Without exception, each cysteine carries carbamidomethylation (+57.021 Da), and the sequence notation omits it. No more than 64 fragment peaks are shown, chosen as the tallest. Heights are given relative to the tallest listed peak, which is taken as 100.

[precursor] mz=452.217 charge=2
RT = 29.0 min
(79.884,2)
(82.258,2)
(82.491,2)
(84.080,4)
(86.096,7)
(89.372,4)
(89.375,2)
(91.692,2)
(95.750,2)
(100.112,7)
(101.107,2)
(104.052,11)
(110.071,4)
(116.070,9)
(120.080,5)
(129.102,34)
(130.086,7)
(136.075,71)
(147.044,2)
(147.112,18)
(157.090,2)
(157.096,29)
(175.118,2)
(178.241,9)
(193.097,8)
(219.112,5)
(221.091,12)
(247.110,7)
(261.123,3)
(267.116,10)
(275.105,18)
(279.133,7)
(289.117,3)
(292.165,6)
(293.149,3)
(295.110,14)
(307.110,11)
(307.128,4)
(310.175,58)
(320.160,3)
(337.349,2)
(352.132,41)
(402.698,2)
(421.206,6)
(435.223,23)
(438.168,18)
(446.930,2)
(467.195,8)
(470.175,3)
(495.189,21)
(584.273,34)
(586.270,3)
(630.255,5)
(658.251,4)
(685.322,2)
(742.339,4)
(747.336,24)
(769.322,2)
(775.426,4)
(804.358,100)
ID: VGYME[Methyl]YK (0.90)
Modifications: methylation on E5
Elemental formula: C42H62N8O12S
Explained intensity: 82%
Bond coverage: 5 of 6
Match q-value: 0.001
Precursor neutral mass: 902.419 Da
Residues the ladder does not order: M4-E5
Annotated peaks: 84.08 [imm. K-17], 101.11 [imm. K], 104.05 [imm. M], 129.10 [a2], 130.09 [y1-17], 136.08 [imm. Y], 147.11 [y1], 157.10 [b2], 193.10 [GY-28 internal], 221.09 [GY internal], 247.11 [ME[Methyl]-28 internal], 267.12 [YM-28 internal], 275.11 [ME[Methyl] internal], 279.13 [E[Methyl]Y-28 internal], 289.12 [E[Methyl]Y-18 internal], 292.17 [a3], 293.15 [y2-17], 295.11 [YM internal], 307.13 [E[Methyl]Y internal], 310.18 [y2], 320.16 [b3], 352.13 [GYM internal], 435.22 [y3-18], 438.17 [YME[Methyl] internal], 495.19 [GYME[Methyl] internal], 584.27 [y4], 747.34 [y5], 804.36 [y6]

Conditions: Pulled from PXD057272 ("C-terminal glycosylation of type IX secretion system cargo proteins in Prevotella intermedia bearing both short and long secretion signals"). The specimen is from Prevotella intermedia ATCC 25611 = DSM 20706. The study characterises C-terminal glycosylation and signal cleavage of type IX secretion system cargo proteins in Prevotella intermedia, which carry short or long C-terminal signal domains. Membrane and outer membrane vesicle fractions were partially deglycosylated, separated by SDS-PAGE into gel segments and analysed by LC-MS/MS; culture fluid proteins below 10 kDa were analysed to locate cleavage sites. Recorded for this sample: strain: ATCC 25611; medium: brain-heart infusion and tryptic soy broth with hemin, vitamin K and cysteine; time: 24 h growth. Digestion protease: trypsin. Precursors were fragmented using HCD; instrument: Orbitrap Fusion Lumos.